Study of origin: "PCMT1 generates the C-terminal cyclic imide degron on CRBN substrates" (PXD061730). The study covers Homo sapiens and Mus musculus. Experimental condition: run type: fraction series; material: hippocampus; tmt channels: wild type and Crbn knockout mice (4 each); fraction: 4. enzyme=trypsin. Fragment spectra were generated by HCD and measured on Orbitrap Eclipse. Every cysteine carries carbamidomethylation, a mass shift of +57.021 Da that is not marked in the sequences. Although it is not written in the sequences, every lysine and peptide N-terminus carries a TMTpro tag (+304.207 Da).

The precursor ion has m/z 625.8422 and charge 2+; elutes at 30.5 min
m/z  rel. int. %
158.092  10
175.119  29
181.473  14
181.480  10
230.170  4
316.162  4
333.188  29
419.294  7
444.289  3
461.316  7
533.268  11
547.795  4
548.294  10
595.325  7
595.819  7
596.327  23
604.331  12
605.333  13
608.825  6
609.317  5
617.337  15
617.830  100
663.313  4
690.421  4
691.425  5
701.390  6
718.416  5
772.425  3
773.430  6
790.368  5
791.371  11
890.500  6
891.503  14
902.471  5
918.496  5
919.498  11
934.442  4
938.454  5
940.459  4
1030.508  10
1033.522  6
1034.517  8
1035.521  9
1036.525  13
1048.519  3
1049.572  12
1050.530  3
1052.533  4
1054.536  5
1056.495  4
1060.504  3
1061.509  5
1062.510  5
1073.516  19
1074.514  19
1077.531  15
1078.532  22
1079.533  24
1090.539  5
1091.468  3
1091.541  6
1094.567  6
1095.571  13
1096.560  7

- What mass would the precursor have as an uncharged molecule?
  Computed: 1249.670 Da. Method: (m/z − 1.00728) × 2.

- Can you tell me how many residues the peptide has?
  8 residues long.

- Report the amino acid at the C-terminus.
  It is arginine (R).

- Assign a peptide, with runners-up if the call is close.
  RQEAEGTR [98%]

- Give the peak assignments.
  y1 175.119
y3 333.188
y5 533.268
y7 790.368
b1 461.316
b3 718.416
b5 918.496
y1-NH3 158.092
y3-NH3 316.162
b3-NH3 701.390
b4-NH3 772.425
a3 690.421
a5 890.500

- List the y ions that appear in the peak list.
  y1, y3, y5 and y7.

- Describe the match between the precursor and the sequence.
  Calculated m/z 625.8423 implies an error of -0.1 ppm.

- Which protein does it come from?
  Amphiphysin (AMPH, P49418, Homo sapiens), residues 48 to 55; the same sequence is also encoded elsewhere (other genes: 1).

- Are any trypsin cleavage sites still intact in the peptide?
  missed=1; after R1.